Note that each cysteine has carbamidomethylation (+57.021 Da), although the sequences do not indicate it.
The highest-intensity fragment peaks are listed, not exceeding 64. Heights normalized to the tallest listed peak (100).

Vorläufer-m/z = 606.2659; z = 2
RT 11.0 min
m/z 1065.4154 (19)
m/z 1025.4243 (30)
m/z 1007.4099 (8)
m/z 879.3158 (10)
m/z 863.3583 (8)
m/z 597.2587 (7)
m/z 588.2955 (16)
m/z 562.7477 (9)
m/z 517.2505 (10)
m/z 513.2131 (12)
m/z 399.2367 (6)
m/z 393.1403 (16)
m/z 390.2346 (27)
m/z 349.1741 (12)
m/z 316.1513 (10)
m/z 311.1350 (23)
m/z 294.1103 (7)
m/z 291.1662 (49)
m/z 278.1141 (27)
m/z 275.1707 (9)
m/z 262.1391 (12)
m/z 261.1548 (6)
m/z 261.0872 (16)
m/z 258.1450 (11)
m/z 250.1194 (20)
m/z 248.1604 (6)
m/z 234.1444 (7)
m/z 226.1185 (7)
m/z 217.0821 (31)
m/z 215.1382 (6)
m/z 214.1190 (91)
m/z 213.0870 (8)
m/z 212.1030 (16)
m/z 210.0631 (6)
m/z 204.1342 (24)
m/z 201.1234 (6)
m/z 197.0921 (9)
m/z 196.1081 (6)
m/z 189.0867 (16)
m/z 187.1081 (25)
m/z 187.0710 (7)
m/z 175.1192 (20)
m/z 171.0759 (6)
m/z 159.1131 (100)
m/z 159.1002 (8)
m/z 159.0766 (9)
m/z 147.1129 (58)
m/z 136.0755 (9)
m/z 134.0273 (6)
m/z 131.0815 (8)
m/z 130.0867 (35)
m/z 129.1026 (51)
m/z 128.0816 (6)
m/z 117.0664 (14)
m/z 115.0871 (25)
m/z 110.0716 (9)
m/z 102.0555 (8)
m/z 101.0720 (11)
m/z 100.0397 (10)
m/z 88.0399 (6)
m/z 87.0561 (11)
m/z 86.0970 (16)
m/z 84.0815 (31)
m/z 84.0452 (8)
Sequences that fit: unassigned
Precursor neutral mass: 1210.517 Da

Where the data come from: The study covers Caenorhabditis elegans and Homo sapiens. The digestion used trypsin. These are HCD spectra acquired on Q Exactive HF.